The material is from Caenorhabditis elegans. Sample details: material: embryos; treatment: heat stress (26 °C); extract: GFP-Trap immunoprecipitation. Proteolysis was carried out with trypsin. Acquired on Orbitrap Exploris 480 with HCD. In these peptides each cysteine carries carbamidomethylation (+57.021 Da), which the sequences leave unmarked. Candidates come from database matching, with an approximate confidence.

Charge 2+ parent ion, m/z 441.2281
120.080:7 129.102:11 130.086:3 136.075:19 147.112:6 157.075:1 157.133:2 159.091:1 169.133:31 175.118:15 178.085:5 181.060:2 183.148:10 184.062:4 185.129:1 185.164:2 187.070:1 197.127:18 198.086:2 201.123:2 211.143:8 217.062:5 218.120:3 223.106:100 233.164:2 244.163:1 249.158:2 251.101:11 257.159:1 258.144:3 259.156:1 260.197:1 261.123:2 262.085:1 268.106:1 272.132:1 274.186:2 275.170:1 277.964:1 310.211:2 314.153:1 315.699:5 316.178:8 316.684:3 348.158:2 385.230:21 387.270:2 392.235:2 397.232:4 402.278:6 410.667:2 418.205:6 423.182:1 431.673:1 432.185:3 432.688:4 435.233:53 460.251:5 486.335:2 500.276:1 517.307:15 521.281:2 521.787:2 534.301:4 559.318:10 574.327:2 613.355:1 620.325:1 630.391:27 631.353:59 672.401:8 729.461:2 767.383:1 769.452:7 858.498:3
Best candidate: SYPVPYR 85%
Precursor mass error: -3.0 ppm
Share of listed intensity explained: 57%
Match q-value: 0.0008
From protein: 32 kDa beta-galactoside-binding lectin (lec-1, P36573)
Residues: 8-14
Species: Caenorhabditis elegans
Stretches of unproven order: S1-Y2, P5-Y6
Marked peaks: 175.118 y1+ +R, 435.233 y3+ +PY, 534.301 y4+ +V, 631.353 y5+ +P, 316.178 y5++, 251.101 b2+ +SY, 348.158 b3+ +P, 418.205 y3-NH3+, 223.106 a2+, 169.133 internal PV-CO, 197.127 internal PV, 261.123 internal YP, 136.075 imm Y